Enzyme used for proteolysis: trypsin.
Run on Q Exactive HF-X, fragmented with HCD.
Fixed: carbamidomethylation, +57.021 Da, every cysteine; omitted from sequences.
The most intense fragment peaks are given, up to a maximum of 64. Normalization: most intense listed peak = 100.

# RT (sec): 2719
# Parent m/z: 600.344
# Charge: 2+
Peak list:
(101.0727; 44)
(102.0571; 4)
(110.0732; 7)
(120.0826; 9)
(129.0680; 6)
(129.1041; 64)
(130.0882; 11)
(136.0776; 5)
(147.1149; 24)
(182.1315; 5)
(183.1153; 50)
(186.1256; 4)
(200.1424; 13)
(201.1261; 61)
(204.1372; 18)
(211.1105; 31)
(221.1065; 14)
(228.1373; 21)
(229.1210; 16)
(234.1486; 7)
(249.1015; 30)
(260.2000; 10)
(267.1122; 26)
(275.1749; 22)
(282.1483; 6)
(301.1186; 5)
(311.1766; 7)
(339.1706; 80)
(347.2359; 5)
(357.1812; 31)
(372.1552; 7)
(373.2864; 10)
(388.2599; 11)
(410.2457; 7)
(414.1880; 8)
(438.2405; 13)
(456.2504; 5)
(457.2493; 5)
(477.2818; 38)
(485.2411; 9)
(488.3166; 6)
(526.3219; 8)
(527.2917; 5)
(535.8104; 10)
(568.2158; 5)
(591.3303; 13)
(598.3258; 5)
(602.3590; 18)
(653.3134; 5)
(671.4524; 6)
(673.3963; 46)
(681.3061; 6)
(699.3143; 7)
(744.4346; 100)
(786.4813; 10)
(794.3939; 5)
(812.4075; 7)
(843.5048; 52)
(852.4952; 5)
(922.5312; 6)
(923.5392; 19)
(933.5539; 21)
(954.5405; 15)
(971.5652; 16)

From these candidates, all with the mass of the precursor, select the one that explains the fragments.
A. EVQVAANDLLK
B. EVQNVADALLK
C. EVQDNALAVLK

It's A: EVQVAANDLLK. The matched b and y ions number 14 for A, 8 for B and 7 for C.

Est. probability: 0.99
Peak assignments: 101.07 -> immonium Q | 102.06 -> a1 | 129.10 -> y1-18 | 130.09 -> y1-17 | 147.11 -> y1 | 200.14 -> int(VQ-28) | 201.13 -> a2 | 211.11 -> b2-18 | 228.14 -> int(VQ) | 229.12 -> b2 | 260.20 -> y2 | 301.12 -> int(AND) | 339.17 -> b3-18 | 357.18 -> b3 | 372.16 -> int(AAND) | 373.29 -> y3 | 438.24 -> b4-18 | 456.25 -> b4 | 477.28 -> y9-18(2+) | 488.32 -> y4 | 527.29 -> b5 | 598.33 -> b6 | 602.36 -> y5 | 673.40 -> y6 | 744.43 -> y7 | 843.50 -> y8 | 954.54 -> y9-17 | 971.57 -> y9
Another precursor seems to contribute: EHFDGLIIAGK, charge 2, m/z 600.33; its peaks: 204.14 -> y2 | 267.11 -> b2 | 275.17 -> y3 | 388.26 -> y4 | 671.45 -> y7 | 699.31 -> b6 | 786.48 -> y8 | 812.41 -> b7 | 933.55 -> y9